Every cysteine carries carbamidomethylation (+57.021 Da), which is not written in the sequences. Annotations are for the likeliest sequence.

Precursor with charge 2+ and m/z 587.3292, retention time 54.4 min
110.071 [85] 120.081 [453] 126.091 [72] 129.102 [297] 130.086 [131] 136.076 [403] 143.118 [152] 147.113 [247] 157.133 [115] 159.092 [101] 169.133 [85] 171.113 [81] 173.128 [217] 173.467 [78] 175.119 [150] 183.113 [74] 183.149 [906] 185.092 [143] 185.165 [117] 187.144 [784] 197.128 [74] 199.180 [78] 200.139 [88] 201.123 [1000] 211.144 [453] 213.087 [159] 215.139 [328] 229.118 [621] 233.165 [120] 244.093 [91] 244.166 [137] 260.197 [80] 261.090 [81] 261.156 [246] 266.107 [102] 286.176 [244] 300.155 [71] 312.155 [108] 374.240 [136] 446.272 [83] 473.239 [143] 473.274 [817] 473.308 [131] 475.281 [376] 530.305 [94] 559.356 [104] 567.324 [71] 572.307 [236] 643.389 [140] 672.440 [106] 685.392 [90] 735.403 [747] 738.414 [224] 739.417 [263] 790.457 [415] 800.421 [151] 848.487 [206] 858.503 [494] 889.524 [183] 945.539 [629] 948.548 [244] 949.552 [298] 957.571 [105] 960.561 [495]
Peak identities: y1 (147.113), y2 (261.156), y3 (374.240), y4 (473.308), y6 (735.403), y7 (848.487), y8 (945.539), y8++ (473.274), b2 (229.118), b7 (800.421), y1-H2O (129.102), y1-NH3 (130.086), a2 (201.123), int. PIFD (473.239), int. PIFDV (572.307), int. PIFDVI (685.392), immonium F (120.081)
Sequence: VEPIFDVINK - 99%
Molecular formula: C55H88N12O16
Explained intensity: 40%
Cleavages seen: 7 of 9
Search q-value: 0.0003
Observed mass: 1172.644 Da
Order not shown by the fragments: V1-E2, F5-D6

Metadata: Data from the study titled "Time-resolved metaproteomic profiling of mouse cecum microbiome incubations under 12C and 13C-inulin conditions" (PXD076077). Proteins were cut into peptides with trypsin. Instrument: Orbitrap Fusion; fragmentation: HCD.